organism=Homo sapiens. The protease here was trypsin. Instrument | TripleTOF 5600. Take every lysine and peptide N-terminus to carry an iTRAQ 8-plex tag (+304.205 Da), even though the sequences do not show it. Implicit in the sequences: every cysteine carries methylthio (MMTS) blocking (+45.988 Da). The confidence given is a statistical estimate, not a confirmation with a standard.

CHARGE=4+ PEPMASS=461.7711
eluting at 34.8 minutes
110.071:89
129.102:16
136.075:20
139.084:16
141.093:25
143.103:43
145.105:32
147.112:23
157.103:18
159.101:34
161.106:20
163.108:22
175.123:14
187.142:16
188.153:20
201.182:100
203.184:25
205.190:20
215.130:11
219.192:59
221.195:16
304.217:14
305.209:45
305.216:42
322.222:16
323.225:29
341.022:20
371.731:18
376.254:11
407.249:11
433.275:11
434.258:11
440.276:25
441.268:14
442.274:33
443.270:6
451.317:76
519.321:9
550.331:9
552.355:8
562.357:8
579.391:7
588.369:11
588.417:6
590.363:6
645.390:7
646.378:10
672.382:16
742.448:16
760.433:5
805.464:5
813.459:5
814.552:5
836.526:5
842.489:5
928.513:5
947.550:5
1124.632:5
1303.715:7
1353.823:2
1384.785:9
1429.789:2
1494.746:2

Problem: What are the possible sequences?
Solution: HFTILDAPGHK, 99%

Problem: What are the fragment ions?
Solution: 110.071 imm H; 451.317 y1; 442.274 b1; 371.731 y4^2+; 742.448 y4; 672.382 b3-H2O; 588.369 y2; 407.249 y5^2+; 1384.785 y10-H2O; 645.390 y3; 928.513 y6

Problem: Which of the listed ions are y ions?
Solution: y1, y2, y3, y4, y5 and y6.

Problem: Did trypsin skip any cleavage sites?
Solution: None.